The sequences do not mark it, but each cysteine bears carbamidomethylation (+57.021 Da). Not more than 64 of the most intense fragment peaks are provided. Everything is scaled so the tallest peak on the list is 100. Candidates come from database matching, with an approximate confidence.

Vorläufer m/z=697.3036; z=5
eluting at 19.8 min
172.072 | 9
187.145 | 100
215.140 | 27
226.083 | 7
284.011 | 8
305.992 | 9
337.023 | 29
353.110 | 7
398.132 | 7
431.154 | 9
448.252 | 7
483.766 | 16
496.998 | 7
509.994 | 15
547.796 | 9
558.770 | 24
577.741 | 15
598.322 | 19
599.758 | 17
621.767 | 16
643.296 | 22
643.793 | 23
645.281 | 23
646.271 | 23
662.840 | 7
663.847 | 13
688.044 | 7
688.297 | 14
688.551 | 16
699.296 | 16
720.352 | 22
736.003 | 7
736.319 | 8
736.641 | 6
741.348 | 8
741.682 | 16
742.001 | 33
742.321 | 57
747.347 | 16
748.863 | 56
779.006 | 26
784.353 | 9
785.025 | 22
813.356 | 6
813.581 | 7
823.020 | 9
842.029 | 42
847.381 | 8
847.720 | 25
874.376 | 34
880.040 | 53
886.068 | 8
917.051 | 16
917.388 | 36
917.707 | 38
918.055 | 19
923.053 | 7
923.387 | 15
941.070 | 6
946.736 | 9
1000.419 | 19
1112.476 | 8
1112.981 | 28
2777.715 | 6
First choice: TLNGGSDAQDGNQPQHN(deam)GESNEDSKDNHEASTK - tentative, 50%; or TLNGGSDAQDGNQPQHNGESNEDSKDNHEASTK at M+1 - doubtful, 30%; or TLN(deam)GGSDAQDGNQPQHNGESNEDSKDNHEASTK - doubtful, 5%
From protein: PC4 and SFRS1-interacting protein (PSIP1, O75475)
Matched peaks (top candidate):
| m/z | ion |
|---|---|
| 187.145 | a2 |
| 215.140 | b2 |
| 558.770 | y10^2 |
| 645.281 | b7 |
| 699.296 | b8-17 |
| 742.321 | y20^3 |
| 823.020 | y22^3 |
| 842.029 | y23^3 |
| 874.376 | y16^2 |
| 923.053 | y25^3 |
| 923.387 | y25^3+i |
| 946.736 | y26^3 |
| 1000.419 | y18^2 |
| 1112.981 | y20^2 |

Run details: Derived from Homo sapiens. Digested with trypsin. Peptides were fragmented with HCD.